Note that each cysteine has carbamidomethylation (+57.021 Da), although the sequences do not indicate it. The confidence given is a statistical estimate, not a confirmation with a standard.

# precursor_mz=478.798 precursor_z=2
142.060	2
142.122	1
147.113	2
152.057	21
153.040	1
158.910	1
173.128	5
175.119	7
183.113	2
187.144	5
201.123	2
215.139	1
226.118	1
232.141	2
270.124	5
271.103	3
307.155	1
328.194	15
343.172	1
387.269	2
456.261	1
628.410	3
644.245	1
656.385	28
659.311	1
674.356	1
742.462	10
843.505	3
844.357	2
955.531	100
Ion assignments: 175.119: y1; 387.269: y3; 628.410: y5; 742.462: y6; 843.505: y7; 215.139: b2; 187.144: a2
Shortlist:
- LTNQILVR	fairly confident, 90%
Mods: none | Calculated monoisotopic mass: 955.5815 Da | Matched intensity: 14%

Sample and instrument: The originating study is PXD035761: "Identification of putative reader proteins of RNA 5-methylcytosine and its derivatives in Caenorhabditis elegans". The sample analysed here came from Caenorhabditis elegans. Recorded for this sample: material: whole worm lysate, RNA bait pulldown; time: gravid adult; medium: NGM plates with E. coli HB101. The proteins were cleaved with trypsin. Instrument used: Q Exactive. These are deconvoluted peaks, so an ion of higher charge, the precursor included, can appear at its 1+ m/z.